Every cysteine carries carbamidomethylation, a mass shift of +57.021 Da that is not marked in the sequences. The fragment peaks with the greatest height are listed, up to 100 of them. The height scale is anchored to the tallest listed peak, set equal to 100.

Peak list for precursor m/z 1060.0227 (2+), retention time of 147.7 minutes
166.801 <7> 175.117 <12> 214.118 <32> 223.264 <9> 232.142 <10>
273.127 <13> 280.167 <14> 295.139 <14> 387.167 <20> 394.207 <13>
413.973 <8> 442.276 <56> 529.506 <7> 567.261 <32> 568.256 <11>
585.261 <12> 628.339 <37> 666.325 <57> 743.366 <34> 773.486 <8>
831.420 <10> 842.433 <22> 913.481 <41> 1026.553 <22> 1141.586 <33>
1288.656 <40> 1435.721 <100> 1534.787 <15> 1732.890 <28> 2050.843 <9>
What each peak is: [(175.117, "y1 +R"), (232.142, "y2 +G"), (442.276, "y4 +PL"), (913.481, "y9"), (1026.553, "y10 +I"), (1141.586, "y11 +D"), (1288.656, "y12 +F"), (1435.721, "y13 +F"), (1534.787, "y14 +V"), (1732.890, "y16 +PT"), (273.127, "b2 +[+42.0106]-MV"), (387.167, "b3 +N"), (585.261, "b5 +PT"), (567.261, "b5-H2O"), (666.325, "b6-H2O"), (214.118, "int. VN"), (394.207, "int. VFF")]
First choice: [+42.0106]-MVNPTVFFDITANGQPLGR
Probability correct: 90%
Other candidates: none
PTMs: acetylation on the N-terminus
Chemical formula: C95H147N25O28S
Precursor mass error: -12.2 ppm
Cleavages seen: 11 of 18
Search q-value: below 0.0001
Precursor neutral mass: 2118.031 Da

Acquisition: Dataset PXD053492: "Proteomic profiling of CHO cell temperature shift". Sampled organism(s): Cricetulus griseus. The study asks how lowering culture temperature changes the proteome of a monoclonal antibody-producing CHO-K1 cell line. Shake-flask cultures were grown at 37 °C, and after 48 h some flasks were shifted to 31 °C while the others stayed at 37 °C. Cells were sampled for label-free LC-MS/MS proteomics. Recorded for this sample: strain: CHO-K1 (monoclonal antibody producing); material: cells; medium: SFM-II; treatment: 37 °C (no shift). Protease for the digest: trypsin. Spectra were recorded on Orbitrap Eclipse using HCD fragmentation.